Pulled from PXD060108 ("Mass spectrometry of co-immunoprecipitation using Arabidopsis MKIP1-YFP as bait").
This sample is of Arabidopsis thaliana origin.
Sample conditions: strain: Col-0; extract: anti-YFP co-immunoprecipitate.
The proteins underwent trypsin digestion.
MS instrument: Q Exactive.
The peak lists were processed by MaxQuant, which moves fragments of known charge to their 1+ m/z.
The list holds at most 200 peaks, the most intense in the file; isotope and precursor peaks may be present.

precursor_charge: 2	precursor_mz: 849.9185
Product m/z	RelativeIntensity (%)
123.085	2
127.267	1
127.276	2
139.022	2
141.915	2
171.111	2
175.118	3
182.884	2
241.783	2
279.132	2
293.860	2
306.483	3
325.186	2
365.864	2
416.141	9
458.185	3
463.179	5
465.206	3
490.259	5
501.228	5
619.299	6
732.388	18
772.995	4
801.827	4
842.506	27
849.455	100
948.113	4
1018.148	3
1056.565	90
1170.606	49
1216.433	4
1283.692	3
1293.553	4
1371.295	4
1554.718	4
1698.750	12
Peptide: ANDDINPNLIEVSER (confidence 0.99)
Mods: none
Monoisotopic mass: 1697.8220 Da
Mass error: +0.2 ppm
Intensity explained: 48%
Residues the ladder does not order: A1-D4, P7-L9, V12-E14
Peak annotations: 1056.565: y9, 1170.606: y10, 732.388: y6, 416.141: b4, 619.299: y5, 490.259: y4, 1283.692: y11, 175.118: y1, 458.185: internal NDDI, 325.186: internal INP